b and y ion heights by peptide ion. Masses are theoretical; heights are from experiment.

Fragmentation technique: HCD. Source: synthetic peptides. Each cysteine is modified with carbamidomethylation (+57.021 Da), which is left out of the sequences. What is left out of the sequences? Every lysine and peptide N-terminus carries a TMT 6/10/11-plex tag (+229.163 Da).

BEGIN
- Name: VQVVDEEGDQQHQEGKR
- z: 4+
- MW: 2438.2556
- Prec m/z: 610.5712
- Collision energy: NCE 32
# mass	int	ion
175.119	30	y1
295.203	50	y3++
328.524	20	y6+++
329.239	70	b1
359.724	40	y4++
413.897	30	y8+++
423.753	100	y5++
452.239	60	y9+++
457.297	630	b2
471.246	230	y10+++
492.283	250	y6++
514.260	110	y11+++
556.366	1000	b3
557.275	70	y12+++
589.398	40	y3
595.617	140	y13+++
620.341	360	y8++
628.640	40	y14+++
655.434	330	b4
677.855	190	y9++
706.366	970	y10++
770.461	320	b5
770.887	400	y11++
835.408	240	y12++
892.922	590	y13++
899.504	160	b6
942.456	80	y14++
1028.546	40	b7
1085.568	10	b8
1200.595	20	b9
END

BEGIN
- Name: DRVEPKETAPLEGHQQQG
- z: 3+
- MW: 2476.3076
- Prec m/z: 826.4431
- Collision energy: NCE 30
# mass	int	ion
204.098	13	y2
332.156	15	y3
345.197	18	b1
365.208	13	b4++
460.215	13	y4
501.298	7	b2
592.364	7	b6++
597.274	8	y5
600.367	3	b3
654.295	20	y6
656.885	30	b7++
707.409	32	b8++
729.409	34	b4
742.927	60	b9++
783.338	3	y7
791.454	5	b10++
826.434	1000	y13++
847.996	35	b11++
874.960	12	y14++
912.517	70	b12++
941.028	67	b13++
993.475	15	y9
1009.557	57	b14++
1073.586	37	b15++
1137.616	3	b16++
1165.560	3	y11
1484.847	3	b9
END

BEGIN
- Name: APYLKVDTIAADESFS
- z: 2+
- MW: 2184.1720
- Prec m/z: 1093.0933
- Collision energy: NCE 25
# mass	int	ion
253.118	20	y2
301.207	500	b1
561.323	40	b3
655.257	40	y6
673.908	100	b8++
674.407	80	b4
726.294	90	y7
730.450	410	b9++
765.968	390	b10++
801.487	400	b11++
859.000	1000	b12++
923.522	670	b13++
940.426	100	y9
942.993	140	y15++
967.038	720	b14++
1040.572	760	b15++
1130.734	60	b6
1245.761	140	b7
1459.892	60	b9
END

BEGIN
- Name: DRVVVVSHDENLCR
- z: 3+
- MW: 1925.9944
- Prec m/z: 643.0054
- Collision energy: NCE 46
# mass	int	ion
175.119	1000	y1
251.153	690	b2++
300.687	190	b3++
335.150	120	y2
345.197	250	b1
350.221	300	b4++
399.755	250	b5++
448.234	110	y3
449.290	170	b6++
472.206	80	y7++
492.806	310	b7++
501.298	200	b2
561.335	50	b8++
562.277	350	y4
600.367	90	b3
618.849	270	b9++
691.319	590	y5
699.435	220	b4
798.503	240	b5
806.346	570	y6
897.572	90	b6
943.405	140	y7
984.604	110	b7
1030.437	200	y8
1129.505	90	y9
END